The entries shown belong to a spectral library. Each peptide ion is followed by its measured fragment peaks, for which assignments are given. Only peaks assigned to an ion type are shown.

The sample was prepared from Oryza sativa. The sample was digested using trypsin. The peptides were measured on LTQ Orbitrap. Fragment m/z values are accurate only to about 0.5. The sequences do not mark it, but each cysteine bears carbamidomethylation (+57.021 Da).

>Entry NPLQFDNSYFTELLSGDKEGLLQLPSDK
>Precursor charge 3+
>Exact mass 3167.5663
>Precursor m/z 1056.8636
#Ion m/z,Abundance (%),ion
307.33,7,b3-H2O
446.39,9,y4
453.28,7,b4
687.42,5,y6
921.67,7,y17++
972.14,11,y18++
986.84,30,y26+++
1019.16,82,y27+++
1127.19,14,y20++
1170.89,13,y21++
1227.87,59,y22++ or y11
1285.36,100,y23++
1305.87,8,b23++
1358.60,76,y24++
1399.66,6,y13
1400.53,6,y13 M+1
1413.86,36,y25-H2O++
1422.55,22,y25++
1479.60,24,y26++
1486.67,7,y14
Certainty: very high

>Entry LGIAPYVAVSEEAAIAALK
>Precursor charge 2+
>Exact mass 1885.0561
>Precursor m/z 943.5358
#Ion m/z,Abundance (%),ion
327.14,5,a4
402.27,17,y4
515.41,6,y5
586.48,8,y6
615.39,11,b6
657.46,10,y7
658.42,4,y7 M+1
686.25,9,a7
714.42,20,b7
766.63,68,y15++
785.64,14,b8
802.06,34,y16++
884.40,29,b9
885.38,6,b9 M+1
915.52,24,y9
916.54,8,y9 M+1
1002.46,76,y10
1003.61,23,y10 M+1
1100.62,4,b11
1101.66,47,y11
1102.64,11,y11 M+1
1172.57,83,y12
1173.67,36,y12 M+1
1229.53,4,b12
1271.53,15,y13
1272.63,14,y13 M+1
1371.56,7,b14
1372.39,5,b14 M+1
1434.62,8,y14
1531.68,100,y15
1532.81,77,y15 M+1
1555.80,11,b16
Certainty: very high

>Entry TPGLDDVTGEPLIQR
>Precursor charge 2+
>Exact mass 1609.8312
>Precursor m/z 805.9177
#Ion m/z,Abundance (%),ion
303.17,6,y2
369.15,6,b4
416.23,5,y3
484.21,8,b5
581.15,9,b6-H2O
599.19,15,b6
608.31,4,y5-H2O
626.45,100,y5
627.54,15,y5 M+1
670.30,4,a7
680.28,21,b7-H2O
698.19,14,b7
699.13,4,b7 M+1
755.46,18,y6
796.95,15,parent-H2O++
838.30,5,b9-H2O
895.53,3,y8-H2O
913.47,92,y8
914.66,14,y8 M+1
967.43,14,b10-H2O
985.44,23,b10
1012.47,13,y9
1013.61,8,y9 M+1
1127.73,21,y10
1177.56,4,b12-H2O
1195.48,4,b12
1242.63,34,y11
1243.72,9,y11 M+1
1290.65,5,b13-H2O
1308.67,8,b13
1355.85,7,y12
1356.75,3,y12 M+1
1412.63,10,y13
Certainty: very high

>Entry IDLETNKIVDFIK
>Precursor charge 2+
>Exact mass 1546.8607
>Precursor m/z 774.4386
#Ion m/z,Abundance (%),ion
260.32,2,y2
407.25,24,y3
522.08,9,y4
523.21,2,y4 M+1
539.40,4,y9++
603.46,4,y5-H2O
621.42,7,y5
660.40,100,y11++
686.43,2,b6
717.97,14,y12++
734.43,14,y6
735.55,3,y6 M+1
765.44,2,parent-H2O++
862.61,4,y7
909.54,2,b8-H2O
927.56,7,b8
928.50,2,b8 M+1
976.52,8,y8
1008.57,2,b9-H2O
1026.68,10,b9
1027.78,2,b9 M+1
1059.49,2,y9-H2O
1077.61,15,y9
1078.55,3,y9 M+1
1123.54,4,b10-H2O
1141.51,35,b10
1142.53,4,b10 M+1
1288.56,7,b11
1289.55,3,b11 M+1
1384.62,3,b12-NH3
1401.60,12,b12
Certainty: very high

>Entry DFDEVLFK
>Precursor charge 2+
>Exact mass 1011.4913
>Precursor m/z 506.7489
#Ion m/z,Abundance (%),ion
147.20,3,y1
235.09,57,a2
262.89,40,b2
276.24,6,y2-H2O
277.21,10,y2-NH3
294.23,71,y2
360.21,7,b3-H2O
377.98,11,b3
407.27,17,y3
408.13,4,y3 M+1
497.65,18,parent-H2O++
588.22,14,b5-H2O
606.22,6,b5
617.32,9,y5-H2O
635.19,9,y5
719.21,6,b6
732.37,3,y6-H2O
750.41,100,y6
866.36,20,b7
Certainty: very high